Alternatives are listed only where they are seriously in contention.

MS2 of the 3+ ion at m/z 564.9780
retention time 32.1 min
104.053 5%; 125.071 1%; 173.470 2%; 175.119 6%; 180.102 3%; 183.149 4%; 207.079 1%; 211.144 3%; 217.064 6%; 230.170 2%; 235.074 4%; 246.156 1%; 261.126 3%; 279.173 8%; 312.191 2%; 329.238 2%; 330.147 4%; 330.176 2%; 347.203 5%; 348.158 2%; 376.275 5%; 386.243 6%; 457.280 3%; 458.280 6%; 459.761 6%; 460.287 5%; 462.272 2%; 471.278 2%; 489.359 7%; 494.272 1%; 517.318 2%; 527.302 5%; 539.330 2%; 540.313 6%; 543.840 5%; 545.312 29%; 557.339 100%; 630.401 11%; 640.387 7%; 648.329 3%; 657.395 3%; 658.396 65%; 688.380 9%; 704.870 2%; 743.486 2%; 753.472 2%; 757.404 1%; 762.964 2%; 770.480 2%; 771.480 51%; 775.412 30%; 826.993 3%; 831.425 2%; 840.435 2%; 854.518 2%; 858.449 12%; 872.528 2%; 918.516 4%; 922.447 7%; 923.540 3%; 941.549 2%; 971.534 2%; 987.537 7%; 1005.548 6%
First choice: [TMT6plex]-VESILM[Oxidation]SMPLTAR
Probability: 99%
PTMs: a TMT 6/10/11-plex tag on the N-terminus and oxidation on M6; Chemical formula: C70[13C]4H130N17[15N]O22S2; Precursor mass error: -1.8 ppm; Cleavages seen: 12 of 12; Protein: coproporphyrinogen oxidase (CTHT_0005000, G0RY10); Precursor neutral mass: 1691.912 Da
Interpreted peaks: 557.339: y5 | 658.396: b4 | 771.480: b5 | 775.412: y7 | 545.312: b3 | 858.449: y8-64 | 630.401: a4 | 688.380: y6 | 279.173: y5^2+ | 640.387: b4-18 | 987.537: b7-18 | 922.447: y8 | 217.064: internal M[Oxidation]S-18 | 1005.548: b7 | 540.313: y5-17 | 458.280: b2 | 175.119: y1 | 347.203: y3 | 104.053: Imm-M | 460.287: y4 | 527.302: b3-18 | 918.516: b6 | 330.147: internal LM[Oxidation]S-18 | 235.074: internal M[Oxidation]S | 183.149: internal PL-28 | 261.126: internal LM[Oxidation] | 211.144: internal PL | 230.170: intact tag | 312.191: internal PLT | 330.176: y3-17 | 329.238: b1 | 348.158: internal LM[Oxidation]S | 971.534: y9-64 | 517.318: a3 | 854.518: b6-64 | 941.549: b7-64 | 539.330: y5-18 | 743.486: a5 | 753.472: b5-18 | 757.404: y7-18 | 207.079: internal M[Oxidation]S-28 | 246.156: y2

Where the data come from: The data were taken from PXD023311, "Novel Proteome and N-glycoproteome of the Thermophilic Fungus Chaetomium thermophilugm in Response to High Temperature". The sample was obtained from Thermochaetoides thermophila. Enzyme: trypsin. The instrument in this experiment was Q Exactive Plus; ions were fragmented by HCD.